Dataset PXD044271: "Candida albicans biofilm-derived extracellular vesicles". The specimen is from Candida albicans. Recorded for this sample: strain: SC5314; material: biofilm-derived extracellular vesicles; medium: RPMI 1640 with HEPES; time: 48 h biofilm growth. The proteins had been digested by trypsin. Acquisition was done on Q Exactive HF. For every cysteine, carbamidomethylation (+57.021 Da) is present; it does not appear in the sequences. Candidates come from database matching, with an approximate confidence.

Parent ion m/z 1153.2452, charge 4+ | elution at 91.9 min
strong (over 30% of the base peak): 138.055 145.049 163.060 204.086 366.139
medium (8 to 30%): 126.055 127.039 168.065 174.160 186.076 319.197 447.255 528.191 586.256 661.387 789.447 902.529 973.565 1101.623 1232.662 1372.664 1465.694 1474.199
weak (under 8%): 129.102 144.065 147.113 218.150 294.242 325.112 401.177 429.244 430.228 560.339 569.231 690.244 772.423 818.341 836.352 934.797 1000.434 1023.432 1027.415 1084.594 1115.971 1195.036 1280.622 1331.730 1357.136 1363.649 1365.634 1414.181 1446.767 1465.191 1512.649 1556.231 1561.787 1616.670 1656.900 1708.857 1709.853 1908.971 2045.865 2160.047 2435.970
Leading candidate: NSQAN(+1864.63)ASYSLFDDVMQALQTLQTAK selected as M+1, 0.90
PTMs: an N-glycan of composition HexNAc2Hex9 on N5
Theoretical neutral mass: 4607.9465 Da
Intensity explained: 66%
Protein match: Glucan 1,3-beta-glucosidase BGL2 (BGL2, Q5AMT2)
Location: 193-217
Neutral mass: 4608.952 Da (M+1 peak)
Order not fixed by the main ion series: N1-A4, N5-A6, S7-Y8, S9-L10
Explained peaks:
* 129.102 = y1-H2O
* 138.055 = ox HexNAc fragment
* 144.065 = ox HexNAc fragment
* 147.113 = y1
* 168.065 = ox HexNAc-2H2O
* 186.076 = ox HexNAc-H2O
* 204.086 = ox HexNAc
* 218.150 = y2
* 319.197 = y3
* 366.139 = ox HexHexNAc
* 401.177 = b4
* 429.244 = y4-H2O
* 430.228 = y4-NH3
* 447.255 = y4
* 528.191 = ox Hex2HexNAc
* 560.339 = y5
* 569.231 = b6-NH3
* 586.256 = b6
* 661.387 = y6
* 772.423 = y7-NH3
* 789.447 = y7
* 818.341 = b8-H2O
* 836.352 = b8
* 902.529 = y8
* 973.565 = y9
* 1084.594 = y10-NH3
* 1101.623 = y10
* 1232.662 = y11
* 1331.730 = y12
* 1372.664 = Y0++
* 1446.767 = y13
* 1474.199 = Y1++
* 1512.649 = b14
* 1561.787 = y14
* 1708.857 = y15
* 1709.853 = y15 isotope
* 1908.971 = y17